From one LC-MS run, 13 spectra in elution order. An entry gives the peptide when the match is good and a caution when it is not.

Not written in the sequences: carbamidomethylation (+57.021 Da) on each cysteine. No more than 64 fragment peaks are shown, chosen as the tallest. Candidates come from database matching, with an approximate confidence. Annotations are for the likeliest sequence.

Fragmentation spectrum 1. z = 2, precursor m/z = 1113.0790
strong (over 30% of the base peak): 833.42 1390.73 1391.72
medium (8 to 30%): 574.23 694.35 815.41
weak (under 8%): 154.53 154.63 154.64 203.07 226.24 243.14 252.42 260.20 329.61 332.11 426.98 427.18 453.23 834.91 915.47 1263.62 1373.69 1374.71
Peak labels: -
Candidate: none found

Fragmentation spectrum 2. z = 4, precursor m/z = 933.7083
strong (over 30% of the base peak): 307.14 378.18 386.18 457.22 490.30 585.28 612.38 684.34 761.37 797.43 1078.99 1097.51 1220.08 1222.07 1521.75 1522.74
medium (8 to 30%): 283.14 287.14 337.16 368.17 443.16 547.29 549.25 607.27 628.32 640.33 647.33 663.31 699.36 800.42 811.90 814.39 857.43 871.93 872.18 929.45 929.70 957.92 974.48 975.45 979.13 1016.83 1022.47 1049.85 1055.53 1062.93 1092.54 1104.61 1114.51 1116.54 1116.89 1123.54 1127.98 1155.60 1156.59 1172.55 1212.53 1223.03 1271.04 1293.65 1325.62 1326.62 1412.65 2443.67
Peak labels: y2 +CK (307.14), y3 +A (378.18), y5 +HI (628.32), y6 +A (699.36), y7 +T (800.42), y9 +CH (1097.51), y9++ (549.25), y10 +D (1212.53), y11 +L (1325.62), y11++ (663.31), y13 +PV (1521.75), y13++ (761.37), y14++ +T (811.90), y18++ (1022.47), y19++ +I (1078.99), y22++ +PGQ (1220.08), y26+++ (979.13), y27+++ +I (1016.83), y28+++ +V (1049.85), y29+++ +Q (1092.54), b3 +TFH (386.18), b4 +A (457.22), b5 +Q (585.28), b6 +V (684.34), b7 +I (797.43), b10 +IMN(deam) (1156.59), b11 +H (1293.65), b11++ (647.33), b19++ (1055.53), b3-H2O (368.17), precursor-NH3++++ (929.45), internal PGQ (283.14), internal HAQ (337.16), precursor-NH3++++ iso1 (929.70), y11 iso1 (1326.62), y13 iso1 (1522.74)
Candidate: TFHAQVIIMN(deam)HPGQISNGYTPVLDCHTAHIACK (confidence 90%)

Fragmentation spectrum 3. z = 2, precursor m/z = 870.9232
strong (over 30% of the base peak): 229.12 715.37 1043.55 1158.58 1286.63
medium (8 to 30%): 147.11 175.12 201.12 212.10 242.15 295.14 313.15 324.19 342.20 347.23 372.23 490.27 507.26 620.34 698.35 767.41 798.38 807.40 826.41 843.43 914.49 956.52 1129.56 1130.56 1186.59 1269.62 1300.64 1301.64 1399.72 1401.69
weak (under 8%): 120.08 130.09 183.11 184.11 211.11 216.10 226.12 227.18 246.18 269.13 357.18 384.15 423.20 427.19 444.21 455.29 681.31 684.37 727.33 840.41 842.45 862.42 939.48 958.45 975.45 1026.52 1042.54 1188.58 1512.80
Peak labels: y1 +K (147.11), y2 +V (246.18), y3 +T (347.23), y4 +C (507.26), y5 +L (620.34), y6 +F (767.41), y7 +F (914.49), y8 +Q (1042.54), y9 +S (1129.56), y10 +G (1186.59), y11 +N (1300.64), y12 +T (1401.69), b3 +AGP (226.12), y1-NH3 (130.09), y14-NH3++ (798.38), y15-H2O++ (826.41), b5-H2O (423.20), precursor-NH3++ (862.42), internal GPN (269.13), internal PNT-H2O (295.14), internal PNT (313.15), imm. F (120.08), y9 iso1 (1130.56), y11 iso1 (1301.64)
Candidate: AGPNTNGSQFFLCTVK (confidence 99%)

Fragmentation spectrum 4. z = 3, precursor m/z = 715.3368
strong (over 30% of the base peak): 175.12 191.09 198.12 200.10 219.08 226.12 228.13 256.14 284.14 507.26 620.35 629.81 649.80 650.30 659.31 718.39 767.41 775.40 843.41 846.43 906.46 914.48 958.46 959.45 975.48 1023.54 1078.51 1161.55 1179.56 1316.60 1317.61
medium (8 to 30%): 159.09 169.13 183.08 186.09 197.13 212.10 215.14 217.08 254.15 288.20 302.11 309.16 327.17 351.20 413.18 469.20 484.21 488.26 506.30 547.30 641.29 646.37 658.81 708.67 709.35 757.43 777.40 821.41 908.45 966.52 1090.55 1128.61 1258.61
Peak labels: y4 (507.26), y5 +L (620.35), y6 +F (767.41), y7 +F (914.48), b2 +SM (219.08), a2 (191.09)
Candidate: SMANAGPNTNGSQFFLCTVK (confidence 90%)

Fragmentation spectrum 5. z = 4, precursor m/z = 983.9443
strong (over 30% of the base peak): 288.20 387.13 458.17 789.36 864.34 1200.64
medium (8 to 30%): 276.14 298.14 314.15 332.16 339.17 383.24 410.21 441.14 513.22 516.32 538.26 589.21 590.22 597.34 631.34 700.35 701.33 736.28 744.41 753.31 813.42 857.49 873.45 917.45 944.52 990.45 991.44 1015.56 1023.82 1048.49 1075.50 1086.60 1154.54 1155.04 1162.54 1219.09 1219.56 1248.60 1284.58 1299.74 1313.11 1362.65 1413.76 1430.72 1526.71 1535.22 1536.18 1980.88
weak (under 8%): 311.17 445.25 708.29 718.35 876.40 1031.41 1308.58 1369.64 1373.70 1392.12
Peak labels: y2 +IR (288.20), y4 +ID (516.32), y8 (1048.49), y10 +SI (1248.60), y11 +N (1362.65), y13+++ +SY (538.26), y16++ +HET (990.45), y18++ +GI (1075.50), y20++ +SA (1154.54), y22++ +ME (1284.58), y23++ +G (1313.11), y24++ +L (1369.64), y26+++ +SF (991.44), y27++ +P (1535.22), y27+++ (1023.82), b3 +CPE (387.13), b4 +A (458.17), b5 +M (589.21), b6 +F (736.28), b7 +Q (864.34), b11 (1308.58), y27-NH3++ (1526.71), b9-NH3 (1031.41), a6 (708.29), internal FQ (276.14), internal PEA (298.14), internal PSF-H2O (314.15), internal PSF (332.16), internal PSFL (445.25), y20++ iso1 (1155.04)
Candidate: CPEAMFQPSFLGMESAGIHETSYNSIM(ox)KCD(-h2o)IDIR (confidence 65%); alternatively CPEAMFQPSFLGMESAGIHETSYNS(-h2o)IM(ox)KCDIDIR (confidence 15%)
Too few site-determining ions to place the modification firmly.

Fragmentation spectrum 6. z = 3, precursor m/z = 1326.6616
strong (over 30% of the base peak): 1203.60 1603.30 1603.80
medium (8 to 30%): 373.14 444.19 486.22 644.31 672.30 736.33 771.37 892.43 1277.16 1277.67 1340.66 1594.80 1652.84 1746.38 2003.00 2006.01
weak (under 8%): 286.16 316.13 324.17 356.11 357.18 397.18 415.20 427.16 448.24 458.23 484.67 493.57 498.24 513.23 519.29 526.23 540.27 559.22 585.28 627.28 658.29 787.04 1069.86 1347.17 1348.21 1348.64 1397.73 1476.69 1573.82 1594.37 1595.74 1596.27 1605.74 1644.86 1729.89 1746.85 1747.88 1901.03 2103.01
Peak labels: y4 (448.24), y5 +A (519.29), y7 +GC (736.33), y9 +GV (892.43), y12 +PTL (1203.60), y15 +GTD (1476.69), y25++ (1347.17), y30++ (1603.30), y31++ +V (1652.84), b3 +LDQ (357.18), b4 +E (486.22), b5 +W (672.30), b6 +V (771.37), y30-NH3++ (1594.80), a4 (458.23), a5 (644.31), internal DQE (373.14), internal EWV (415.20), internal QEW (444.19), internal PNSDV (513.23), internal DQEW (559.22), y30++ iso1 (1603.80)
Candidate: LDQEWVPNSDVCSLYLRPTLIGTDPTLGVGCATEAK selected as M+2 (confidence 90%)

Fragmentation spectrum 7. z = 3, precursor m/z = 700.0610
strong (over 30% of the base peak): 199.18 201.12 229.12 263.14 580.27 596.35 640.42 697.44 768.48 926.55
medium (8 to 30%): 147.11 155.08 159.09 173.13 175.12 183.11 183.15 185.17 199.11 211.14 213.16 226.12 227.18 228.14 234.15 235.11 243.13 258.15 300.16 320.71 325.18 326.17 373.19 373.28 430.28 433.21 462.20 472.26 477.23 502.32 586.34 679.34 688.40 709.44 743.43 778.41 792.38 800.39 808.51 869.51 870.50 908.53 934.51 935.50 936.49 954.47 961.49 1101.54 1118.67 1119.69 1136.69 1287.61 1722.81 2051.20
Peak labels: y1 +R (175.12), y4 +ALA (430.28), y6 +PL (640.42), y6++ (320.71), y7 +G (697.44), y8 +A (768.48), y9 +T (869.51), y10 +G (926.55), y12 +PL (1136.69), b2 +LI (227.18), b8 (961.49), y10-H2O (908.53), y12-H2O (1118.67), a2 (199.18), internal AGP (226.12), internal FSLE (477.23)
Candidate: LIFSLEEEPLGTAGPLALAR selected as M+1 (confidence 90%)

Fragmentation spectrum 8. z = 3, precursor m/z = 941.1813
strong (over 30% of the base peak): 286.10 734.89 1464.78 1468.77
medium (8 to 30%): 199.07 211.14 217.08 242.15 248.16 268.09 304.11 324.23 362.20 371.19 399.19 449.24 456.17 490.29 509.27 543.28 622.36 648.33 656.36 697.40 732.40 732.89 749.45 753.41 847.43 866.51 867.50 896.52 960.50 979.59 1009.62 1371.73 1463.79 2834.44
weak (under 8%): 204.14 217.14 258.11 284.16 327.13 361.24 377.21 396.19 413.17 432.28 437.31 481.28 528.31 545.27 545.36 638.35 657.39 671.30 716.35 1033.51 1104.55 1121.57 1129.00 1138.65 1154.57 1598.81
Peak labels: y2 +GK (204.14), y4 +GT (362.20), y5 +S (449.24), y7 +AQ (648.33), y9 +AQ (847.43), y10 +I (960.50), y14 (1371.73), y15 +P (1468.77), y15++ (734.89), b2 +IQ (242.15), b3 +E (371.19), b5 +TA (543.28), b6 +L (656.36), b7 +P (753.41), b8 +L (866.51), b9 +L (979.59), b6-H2O (638.35), internal LPL (324.23), internal PPSN (396.19), internal LPLL (437.31), internal PPSNL (509.27), internal PPSNLI (622.36), internal PLLLME (697.40)
Candidate: IQETALPLLLMEPPSNLIAQAQSGTGK selected as M+1 (confidence 99%)

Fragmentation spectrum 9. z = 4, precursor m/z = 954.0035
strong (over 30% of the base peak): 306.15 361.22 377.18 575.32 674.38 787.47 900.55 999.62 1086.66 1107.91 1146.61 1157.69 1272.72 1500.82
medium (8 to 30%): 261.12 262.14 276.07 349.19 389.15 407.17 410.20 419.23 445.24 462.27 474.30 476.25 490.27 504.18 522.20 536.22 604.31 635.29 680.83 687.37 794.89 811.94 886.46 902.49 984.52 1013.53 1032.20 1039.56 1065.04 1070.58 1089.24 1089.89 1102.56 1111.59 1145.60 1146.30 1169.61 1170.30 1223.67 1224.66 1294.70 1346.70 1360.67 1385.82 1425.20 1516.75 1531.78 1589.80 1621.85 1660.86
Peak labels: y2 +DK (262.14), y4 +LV (474.30), y8 (902.49), y9 +H (1039.56), y11 +LA (1223.67), y12 +A (1294.70), y15 +AQQ (1621.85), y21++ (1145.60), y29+++ (1032.20), y32+++ +GGL (1107.91), b3 +AAY (306.15), b4 +A (377.18), b5 +L (490.27), b7 +GG (604.31), b33-NH3++ (1660.86), a4 (349.19), a5 (462.27), internal AYAL (419.23)
Candidate: AAYALGGLGSGFADNREELIAIAQQALAHSNQVLVDK selected as M+2 (confidence 80%)

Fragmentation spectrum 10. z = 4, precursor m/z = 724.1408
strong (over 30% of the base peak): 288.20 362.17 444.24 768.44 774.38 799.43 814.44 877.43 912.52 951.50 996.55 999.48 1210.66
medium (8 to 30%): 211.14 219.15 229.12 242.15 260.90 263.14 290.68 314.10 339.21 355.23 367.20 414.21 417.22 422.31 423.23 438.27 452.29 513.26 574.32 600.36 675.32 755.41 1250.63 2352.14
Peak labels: y2 +IR (288.20), y8 (814.44), y9 +H (951.50), y16++ (877.43), b3 +VFD (362.17), b5 +VL (574.32), b9 (912.52), a2 (219.15), internal IGA (242.15), internal IGAL (355.23), internal PIGAL (452.29)
Candidate: VFDVLPIGALIDESVLCVHGGLSPDIR selected as M+2 (confidence 90%)

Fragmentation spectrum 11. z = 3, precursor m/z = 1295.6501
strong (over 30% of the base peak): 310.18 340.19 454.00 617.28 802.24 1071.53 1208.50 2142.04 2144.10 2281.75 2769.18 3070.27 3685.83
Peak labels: y2 +YK (310.18), y17 (2142.04), y17++ (1071.53), b6 (617.28), internal PLE (340.19)
Candidate: VATCANQDPLEATTGLVPLFGIDVWEHAYYLQYK selected as M+2 (confidence 55%)

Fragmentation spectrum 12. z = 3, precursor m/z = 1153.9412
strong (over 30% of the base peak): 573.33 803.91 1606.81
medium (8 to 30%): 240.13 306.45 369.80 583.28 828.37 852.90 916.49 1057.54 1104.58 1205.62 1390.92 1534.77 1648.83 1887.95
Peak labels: y5 (573.33), y8 +ETL (916.49), y10 +ST (1104.58), y11 +T (1205.62), y14 +DDV (1534.77), y20++ (1057.54), internal PAA (240.13)
Candidate: EATQLM(ox)NGVLASLNLPAALDDVTSTETLPESLK selected as M+2 (confidence 40%); alternatively EATQLM(ox)N(deam)GVLASLNLPAALDDVTSTETLPESLK selected as M+1 (confidence 15%)
The extra dalton could be deamidation or an isotope peak.

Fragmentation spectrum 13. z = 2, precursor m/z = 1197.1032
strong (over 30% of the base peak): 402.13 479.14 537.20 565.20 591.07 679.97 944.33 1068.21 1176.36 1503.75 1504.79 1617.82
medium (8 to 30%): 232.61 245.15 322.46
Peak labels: y12 (1504.79), b14 (1503.75), b15 +N (1617.82)
Candidate: VGGGWMALDEFLVKNDPCRAR selected as M+2 (confidence 30%)

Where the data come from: Enzymatic digestion was performed using trypsin. The experiment used HCD for fragmentation.